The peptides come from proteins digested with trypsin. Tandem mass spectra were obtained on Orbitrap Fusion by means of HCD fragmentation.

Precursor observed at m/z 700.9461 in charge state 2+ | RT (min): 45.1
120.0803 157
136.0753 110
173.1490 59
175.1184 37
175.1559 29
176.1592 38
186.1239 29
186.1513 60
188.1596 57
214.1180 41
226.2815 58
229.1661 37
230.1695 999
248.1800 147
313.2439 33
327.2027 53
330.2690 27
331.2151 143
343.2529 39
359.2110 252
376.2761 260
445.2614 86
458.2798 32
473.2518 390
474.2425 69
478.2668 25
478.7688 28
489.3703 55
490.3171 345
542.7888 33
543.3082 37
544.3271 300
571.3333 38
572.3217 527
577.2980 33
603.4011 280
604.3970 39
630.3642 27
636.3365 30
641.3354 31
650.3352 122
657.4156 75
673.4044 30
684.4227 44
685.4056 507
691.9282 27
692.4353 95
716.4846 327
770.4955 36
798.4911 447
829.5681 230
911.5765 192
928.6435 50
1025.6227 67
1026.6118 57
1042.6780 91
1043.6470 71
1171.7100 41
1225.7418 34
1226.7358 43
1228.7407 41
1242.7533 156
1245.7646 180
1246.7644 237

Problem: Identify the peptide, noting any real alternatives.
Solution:
* [+229.1629]-ENVILINK[+229.1629]: 0.99

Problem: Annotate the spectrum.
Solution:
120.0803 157 ?
136.0753 110 ?
173.1490 59 ?
175.1184 37 ?
175.1559 29 ?
176.1592 38 ?
186.1239 29 int NV-CO
186.1513 60 ?
188.1596 57 ?
214.1180 41 int NV
226.2815 58 ?
229.1661 37 ?
230.1695 999 tag ion
248.1800 147 ?
313.2439 33 ?
327.2027 53 int NVI
330.2690 27 ?
331.2151 143 a1
343.2529 39 ?
359.2110 252 b1
376.2761 260 y1
445.2614 86 a2
458.2798 32 ?
473.2518 390 b2
474.2425 69 ?
478.2668 25 ?
478.7688 28 ?
489.3703 55 ?
490.3171 345 y2
542.7888 33 ?
543.3082 37 ?
544.3271 300 a3
571.3333 38 ?
572.3217 527 b3
577.2980 33 ?
603.4011 280 y3
604.3970 39 ?
630.3642 27 ?
636.3365 30 ?
641.3354 31 ?
650.3352 122 ?
657.4156 75 a4
673.4044 30 ?
684.4227 44 ?
685.4056 507 b4
691.9282 27 ?
692.4353 95 precursor-NH3++
716.4846 327 y4
770.4955 36 a5
798.4911 447 b5
829.5681 230 y5
911.5765 192 b6
928.6435 50 y6
1025.6227 67 b7
1026.6118 57 ?
1042.6780 91 y7
1043.6470 71 ?
1171.7100 41 ?
1225.7418 34 ?
1226.7358 43 ?
1228.7407 41 ?
1242.7533 156 ?
1245.7646 180 ?
1246.7644 237 ?